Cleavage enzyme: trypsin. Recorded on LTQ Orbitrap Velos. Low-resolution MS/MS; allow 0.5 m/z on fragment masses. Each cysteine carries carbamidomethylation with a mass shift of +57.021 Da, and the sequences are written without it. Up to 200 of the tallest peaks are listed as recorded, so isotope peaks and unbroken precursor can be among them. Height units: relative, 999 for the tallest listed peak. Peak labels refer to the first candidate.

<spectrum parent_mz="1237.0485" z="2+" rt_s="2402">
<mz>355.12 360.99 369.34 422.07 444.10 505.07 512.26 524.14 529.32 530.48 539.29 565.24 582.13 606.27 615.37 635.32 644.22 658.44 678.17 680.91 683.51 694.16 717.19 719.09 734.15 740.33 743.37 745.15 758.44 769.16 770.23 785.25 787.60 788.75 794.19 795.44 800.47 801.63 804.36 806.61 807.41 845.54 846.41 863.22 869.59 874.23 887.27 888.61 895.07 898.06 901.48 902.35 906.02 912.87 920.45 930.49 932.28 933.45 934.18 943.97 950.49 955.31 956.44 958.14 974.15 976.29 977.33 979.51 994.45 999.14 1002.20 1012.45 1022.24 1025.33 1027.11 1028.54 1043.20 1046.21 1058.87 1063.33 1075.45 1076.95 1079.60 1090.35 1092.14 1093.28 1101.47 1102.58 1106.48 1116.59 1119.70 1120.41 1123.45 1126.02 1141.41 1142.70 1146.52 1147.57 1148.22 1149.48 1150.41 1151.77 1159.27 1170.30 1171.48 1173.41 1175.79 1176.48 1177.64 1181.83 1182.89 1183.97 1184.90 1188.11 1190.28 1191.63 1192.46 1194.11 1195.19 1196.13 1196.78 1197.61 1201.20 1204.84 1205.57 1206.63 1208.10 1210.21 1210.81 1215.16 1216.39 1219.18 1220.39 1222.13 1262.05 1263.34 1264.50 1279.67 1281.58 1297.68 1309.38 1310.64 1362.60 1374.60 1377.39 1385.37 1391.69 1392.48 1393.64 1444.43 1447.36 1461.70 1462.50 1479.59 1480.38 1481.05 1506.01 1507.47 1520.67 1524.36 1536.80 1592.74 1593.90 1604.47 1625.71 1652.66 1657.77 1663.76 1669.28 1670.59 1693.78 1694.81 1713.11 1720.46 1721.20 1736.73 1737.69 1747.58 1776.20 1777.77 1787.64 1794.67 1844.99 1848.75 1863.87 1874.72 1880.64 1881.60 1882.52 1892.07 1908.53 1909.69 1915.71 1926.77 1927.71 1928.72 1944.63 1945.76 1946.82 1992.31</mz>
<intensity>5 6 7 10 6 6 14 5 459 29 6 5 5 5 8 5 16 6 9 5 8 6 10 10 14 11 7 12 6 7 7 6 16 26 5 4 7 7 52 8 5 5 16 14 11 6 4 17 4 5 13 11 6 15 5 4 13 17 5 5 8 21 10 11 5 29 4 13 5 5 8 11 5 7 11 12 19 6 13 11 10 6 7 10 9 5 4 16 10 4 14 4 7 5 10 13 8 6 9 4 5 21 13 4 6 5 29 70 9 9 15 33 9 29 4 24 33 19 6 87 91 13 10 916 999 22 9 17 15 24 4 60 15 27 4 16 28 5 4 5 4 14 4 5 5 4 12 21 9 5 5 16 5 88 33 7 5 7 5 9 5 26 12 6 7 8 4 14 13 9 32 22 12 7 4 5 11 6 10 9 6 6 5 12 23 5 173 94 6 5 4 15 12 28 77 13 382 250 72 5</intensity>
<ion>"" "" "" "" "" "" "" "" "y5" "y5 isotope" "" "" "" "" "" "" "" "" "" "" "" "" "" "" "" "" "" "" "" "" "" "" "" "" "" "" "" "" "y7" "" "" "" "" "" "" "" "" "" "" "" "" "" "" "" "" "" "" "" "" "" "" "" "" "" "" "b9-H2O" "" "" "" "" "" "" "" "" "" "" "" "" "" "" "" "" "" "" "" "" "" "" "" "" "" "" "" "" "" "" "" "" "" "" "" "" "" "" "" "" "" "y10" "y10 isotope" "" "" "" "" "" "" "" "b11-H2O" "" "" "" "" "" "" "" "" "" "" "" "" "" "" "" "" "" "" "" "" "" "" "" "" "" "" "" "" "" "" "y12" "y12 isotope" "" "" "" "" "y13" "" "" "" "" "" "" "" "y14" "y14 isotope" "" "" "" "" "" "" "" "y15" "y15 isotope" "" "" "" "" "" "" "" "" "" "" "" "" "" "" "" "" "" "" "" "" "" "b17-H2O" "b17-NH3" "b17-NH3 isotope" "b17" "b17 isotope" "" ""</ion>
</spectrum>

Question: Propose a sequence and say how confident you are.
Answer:
1) GISCM(+15.99)NTTLSESPFKCDPDAAR	secure, 99%

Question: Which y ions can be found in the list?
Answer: y5, y7, y10, y12, y13, y14 and y15.

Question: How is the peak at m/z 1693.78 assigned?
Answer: That's y15 at m/z 1693.78, in other words the last 15 residues (TLSESPFKCDPDAAR), charge 1+.

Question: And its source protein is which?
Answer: Inorganic pyrophosphatase (PPA1, Q15181), residues 239 to 260.

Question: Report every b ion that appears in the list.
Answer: b17.